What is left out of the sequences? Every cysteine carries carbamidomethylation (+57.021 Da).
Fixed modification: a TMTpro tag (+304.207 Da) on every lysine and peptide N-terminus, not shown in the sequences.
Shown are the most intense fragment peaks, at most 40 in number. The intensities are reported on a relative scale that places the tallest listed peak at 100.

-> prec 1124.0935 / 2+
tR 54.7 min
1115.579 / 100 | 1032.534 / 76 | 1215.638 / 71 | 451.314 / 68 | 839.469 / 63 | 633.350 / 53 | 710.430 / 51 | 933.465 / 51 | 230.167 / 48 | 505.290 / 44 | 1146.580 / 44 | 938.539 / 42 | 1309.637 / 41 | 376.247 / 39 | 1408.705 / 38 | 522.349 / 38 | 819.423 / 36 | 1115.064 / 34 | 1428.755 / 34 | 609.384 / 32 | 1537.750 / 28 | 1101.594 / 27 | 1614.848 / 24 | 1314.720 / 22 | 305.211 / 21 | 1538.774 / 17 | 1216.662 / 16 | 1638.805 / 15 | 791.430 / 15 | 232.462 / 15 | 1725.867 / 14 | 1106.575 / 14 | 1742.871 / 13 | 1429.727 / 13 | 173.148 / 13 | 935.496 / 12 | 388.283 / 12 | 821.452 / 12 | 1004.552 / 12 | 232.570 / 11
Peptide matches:
- AEQWNVNYVETSAK, probability 0.99
Chemical formula: C88[13C]14H157N21[15N]4O31
Precursor error: -4.6 ppm
Share of listed intensity explained: 86%
Cleavages seen: 13 of 13
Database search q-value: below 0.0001
Protein: Ras-related protein Ral-A (RALA, P11233)
Residues: 146-159
Neutral mass: 2246.172 Da
Order not fixed by the main ion series: none
Interpreted peaks:
m/z 305.211: cleaved tag
m/z 376.247: b1+
m/z 451.314: y1+
m/z 505.290: b2+
m/z 522.349: y2+
m/z 609.384: y3+
m/z 633.350: b3+
m/z 710.430: y4+
m/z 791.430: a4+
m/z 819.423: b4+
m/z 821.452: y5-H2O+
m/z 839.469: y5+
m/z 933.465: b5+
m/z 938.539: y6+
m/z 1032.534: b6+
m/z 1101.594: y7+
m/z 1115.064: parent-H2O++
m/z 1115.579: parent-NH3++
m/z 1146.580: b7+
m/z 1215.638: y8+
m/z 1309.637: b8+
m/z 1314.720: y9+
m/z 1408.705: b9+
m/z 1428.755: y10+
m/z 1537.750: b10+
m/z 1614.848: y11+
m/z 1638.805: b11+
m/z 1725.867: y12-NH3+
m/z 1742.871: y12+

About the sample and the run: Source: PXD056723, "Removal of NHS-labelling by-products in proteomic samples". The study's record names Homo sapiens and Bos taurus. The sample: strain: Expi293; material: cell line tryptic peptides; treatment: Tris quench. Digestion was done with trypsin. The instrument was Orbitrap Ascend, and the fragmentation method was HCD.